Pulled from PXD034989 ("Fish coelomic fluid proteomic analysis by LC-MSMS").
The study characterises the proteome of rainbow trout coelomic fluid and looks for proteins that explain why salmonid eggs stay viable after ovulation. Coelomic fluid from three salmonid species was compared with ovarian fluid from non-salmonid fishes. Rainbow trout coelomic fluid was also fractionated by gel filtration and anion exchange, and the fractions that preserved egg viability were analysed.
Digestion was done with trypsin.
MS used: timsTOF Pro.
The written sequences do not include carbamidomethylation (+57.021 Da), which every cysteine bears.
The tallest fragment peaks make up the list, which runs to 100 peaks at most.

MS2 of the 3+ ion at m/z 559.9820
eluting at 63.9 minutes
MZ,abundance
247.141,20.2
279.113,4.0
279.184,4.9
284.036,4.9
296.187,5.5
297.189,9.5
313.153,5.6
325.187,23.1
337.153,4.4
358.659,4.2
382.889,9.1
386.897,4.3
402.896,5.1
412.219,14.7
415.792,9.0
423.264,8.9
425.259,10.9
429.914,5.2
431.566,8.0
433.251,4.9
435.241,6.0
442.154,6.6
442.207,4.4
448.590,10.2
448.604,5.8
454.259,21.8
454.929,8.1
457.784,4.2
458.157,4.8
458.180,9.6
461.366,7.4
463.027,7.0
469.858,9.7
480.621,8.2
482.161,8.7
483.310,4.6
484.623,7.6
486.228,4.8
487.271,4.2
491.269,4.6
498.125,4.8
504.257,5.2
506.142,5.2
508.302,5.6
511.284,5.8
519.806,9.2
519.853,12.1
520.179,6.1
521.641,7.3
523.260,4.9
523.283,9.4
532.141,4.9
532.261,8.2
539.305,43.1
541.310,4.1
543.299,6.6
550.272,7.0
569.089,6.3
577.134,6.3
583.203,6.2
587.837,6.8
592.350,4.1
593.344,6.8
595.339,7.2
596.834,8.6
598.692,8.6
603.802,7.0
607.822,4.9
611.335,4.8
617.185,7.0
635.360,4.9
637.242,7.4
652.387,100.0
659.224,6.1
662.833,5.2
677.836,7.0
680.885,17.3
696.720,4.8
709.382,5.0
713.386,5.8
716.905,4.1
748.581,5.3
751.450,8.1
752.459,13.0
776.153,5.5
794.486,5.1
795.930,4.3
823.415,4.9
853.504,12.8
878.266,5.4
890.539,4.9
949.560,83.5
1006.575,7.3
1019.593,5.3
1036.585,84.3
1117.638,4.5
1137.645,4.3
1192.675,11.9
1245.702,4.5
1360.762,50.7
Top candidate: VFAPAGVSPTVLNLHR
How sure: high, 99%
Other contenders: none
Modifications: none | Formula: C77H124N22O20 | Precursor mass error: -7.2 ppm | Observed mass: 1676.924 Da | Order not fixed by the main ion series: V1-F2, P4-A5, P9-T10, L14-R16
Fragment matches: b2 (247.141) | int. PAGV (325.187) | int. PAGVS (412.219) | y3 (425.259) | y13(3+) (454.259) | y4 (539.305) | b6 (543.299) | y11-18(2+) (587.837) | y11(2+) (596.834) | y5-17 (635.360) | y5 (652.387) | y13(2+) (680.885) | y6 (751.450) | y8 (949.560) | y9 (1036.585) | y10-18 (1117.638) | y11 (1192.675) | y12-18 (1245.702) | y13 (1360.762)